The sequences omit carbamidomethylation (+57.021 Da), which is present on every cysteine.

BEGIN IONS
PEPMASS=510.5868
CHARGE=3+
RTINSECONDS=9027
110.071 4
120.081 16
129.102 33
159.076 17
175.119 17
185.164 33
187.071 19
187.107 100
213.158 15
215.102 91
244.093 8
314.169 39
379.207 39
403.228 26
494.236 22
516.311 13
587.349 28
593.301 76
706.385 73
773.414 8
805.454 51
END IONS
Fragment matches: y1 175.12 | y3 403.23 | y4 516.31 | y5 587.35 | y7 773.41 | b2 187.07 | b3 244.09 | a2 159.08
Rank 1: DAGVDIDAGEALVER (very strong)
Modified residues: none | Monoisotopic mass: 1528.7369 Da | Error: +1.1 ppm | Backbone bonds with an ion: 7 of 14 | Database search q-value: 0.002 | Protein match: Phosphoribosylformylglycinamidine cyclo-ligase (purM, Q88MA9) | Location: 11-25 | Measured neutral mass: 1528.739 Da | Order not shown by the fragments: D1-A2, V4-A8, G9-E10, V13-E14
Likely co-fragmented peptide: DVVIVDFGR (2+), giving b2 215.10 | b3 314.17 | y3 379.21 | y4 494.24 | y5 593.30 | y6 706.39 | y7 805.45

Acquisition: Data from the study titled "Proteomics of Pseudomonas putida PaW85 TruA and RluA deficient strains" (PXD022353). Sample from Pseudomonas putida KT2440. Cells grown in M9 glucose + casamino acids to mid-log (OD580 ~1.0); whole-cell proteome trypsin digested; label-free LC-MS/MS on Agilent 1200 nanoLC with LTQ Orbitrap XL; MaxQuant/Perseus quantification. Conditions of this sample: strain: PaW85 (KT2440 isogenic); material: whole cells; genotype: rluA deletion; medium: M9 glucose + casamino acids; time: mid-log phase. Cleavage enzyme: trypsin. Mass spectrometer used: LTQ Orbitrap XL.